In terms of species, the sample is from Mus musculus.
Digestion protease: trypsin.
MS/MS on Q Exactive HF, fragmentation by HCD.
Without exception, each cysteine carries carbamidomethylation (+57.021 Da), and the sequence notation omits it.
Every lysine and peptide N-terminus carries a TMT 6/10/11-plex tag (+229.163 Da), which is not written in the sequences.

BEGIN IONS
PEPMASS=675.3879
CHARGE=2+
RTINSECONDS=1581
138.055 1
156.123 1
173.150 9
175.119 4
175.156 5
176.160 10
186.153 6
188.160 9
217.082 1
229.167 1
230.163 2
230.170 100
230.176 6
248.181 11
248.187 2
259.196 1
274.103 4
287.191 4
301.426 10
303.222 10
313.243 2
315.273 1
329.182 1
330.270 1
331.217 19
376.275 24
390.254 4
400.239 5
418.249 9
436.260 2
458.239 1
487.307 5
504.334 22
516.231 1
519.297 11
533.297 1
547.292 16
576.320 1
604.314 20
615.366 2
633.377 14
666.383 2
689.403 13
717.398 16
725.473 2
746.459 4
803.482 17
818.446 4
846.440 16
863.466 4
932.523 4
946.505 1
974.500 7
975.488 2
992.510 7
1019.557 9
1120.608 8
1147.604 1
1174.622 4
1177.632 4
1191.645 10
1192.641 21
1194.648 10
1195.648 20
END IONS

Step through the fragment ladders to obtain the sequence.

For the precursor at m/z 675.3879 in charge state 2+, the neutral mass is 1348.761 Da.

Take water plus a proton (19.018) as the start and read the y series from the C-terminus:
y1 376.275: +357.257 = K(+229.16)
y2 504.334: +128.059 = Q
y3 633.377: +129.043 = E
y4 746.459: +113.082 = L/I
y5 803.482: +57.023 = G
y6 932.523: +129.041 = E
y7 1019.557: +87.034 = S
Intact peptide (MH+) less the final y ion: 330.21 = T with the terminal +229.16

Starting from a proton (1.007), the b series reads from the N-terminus:
b1 331.217: +330.210 = T with the terminal +229.16
b2 418.249: +87.032 = S
b3 547.292: +129.043 = E
b4 604.314: +57.022 = G
b5 717.398: +113.084 = L/I
b6 846.440: +129.042 = E
b7 974.500: +128.060 = Q
Gap between the last b ion and the whole peptide (MH+, less water): 357.26 = K(+229.16)

Answer: the peptide is TSEGLEQK, with calculated mass 1348.760 Da. The ladders do not distinguish L from I.

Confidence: 99%
Ions assigned: {"217.08": "internal-SE", "230.17": "whole tag", "274.10": "internal-SEG", "303.22": "a1", "331.22": "b1", "376.28": "y1", "390.25": "a2", "400.24": "b2-H2O", "418.25": "b2", "487.31": "y2-NH3", "504.33": "y2", "519.30": "a3", "547.29": "b3", "576.32": "a4", "604.31": "b4", "615.37": "y3-H2O", "633.38": "y3", "666.38": "p-H2O 2+", "689.40": "a5", "717.40": "b5", "746.46": "y4", "803.48": "y5", "818.45": "a6", "846.44": "b6", "932.52": "y6", "946.51": "a7", "974.50": "b7", "1019.56": "y7"}